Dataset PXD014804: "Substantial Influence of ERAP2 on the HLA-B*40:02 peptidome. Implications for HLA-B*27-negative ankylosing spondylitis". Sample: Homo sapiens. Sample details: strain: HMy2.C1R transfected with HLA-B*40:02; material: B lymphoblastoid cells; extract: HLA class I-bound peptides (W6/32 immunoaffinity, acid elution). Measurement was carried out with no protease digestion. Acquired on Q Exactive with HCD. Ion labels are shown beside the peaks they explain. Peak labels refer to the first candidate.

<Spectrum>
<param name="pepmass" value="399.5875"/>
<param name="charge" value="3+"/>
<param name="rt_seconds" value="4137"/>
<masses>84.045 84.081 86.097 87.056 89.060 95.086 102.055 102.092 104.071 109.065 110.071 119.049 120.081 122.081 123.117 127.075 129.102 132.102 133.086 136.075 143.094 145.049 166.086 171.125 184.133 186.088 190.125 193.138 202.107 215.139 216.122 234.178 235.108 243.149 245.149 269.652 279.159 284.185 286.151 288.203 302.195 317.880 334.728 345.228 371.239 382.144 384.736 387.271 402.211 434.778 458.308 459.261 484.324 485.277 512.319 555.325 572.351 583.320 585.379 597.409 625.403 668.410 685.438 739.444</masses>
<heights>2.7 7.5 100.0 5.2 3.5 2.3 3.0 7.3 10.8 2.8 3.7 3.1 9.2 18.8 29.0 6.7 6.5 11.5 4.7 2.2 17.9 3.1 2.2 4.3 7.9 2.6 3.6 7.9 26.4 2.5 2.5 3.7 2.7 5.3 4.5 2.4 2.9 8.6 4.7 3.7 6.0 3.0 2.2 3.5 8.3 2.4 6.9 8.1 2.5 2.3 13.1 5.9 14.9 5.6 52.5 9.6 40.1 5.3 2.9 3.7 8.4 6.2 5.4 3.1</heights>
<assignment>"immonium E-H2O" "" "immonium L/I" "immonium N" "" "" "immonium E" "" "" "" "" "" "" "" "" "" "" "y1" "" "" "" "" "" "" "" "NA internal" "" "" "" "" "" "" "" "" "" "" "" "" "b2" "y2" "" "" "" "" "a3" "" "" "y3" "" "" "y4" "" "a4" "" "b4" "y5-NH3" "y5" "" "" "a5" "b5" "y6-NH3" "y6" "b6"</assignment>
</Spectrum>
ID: REIIINAVRI
Match confidence: 99%
Monoisotopic mass: 1195.7401 Da; Precursor mass error: +0.5 ppm; Matched intensity: 53%; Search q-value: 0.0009; Protein match: Ribonucleoside-diphosphate reductase subunit M2 (RRM2, P31350); Position in protein: 290-299; Order not fixed by the main ion series: R1-E2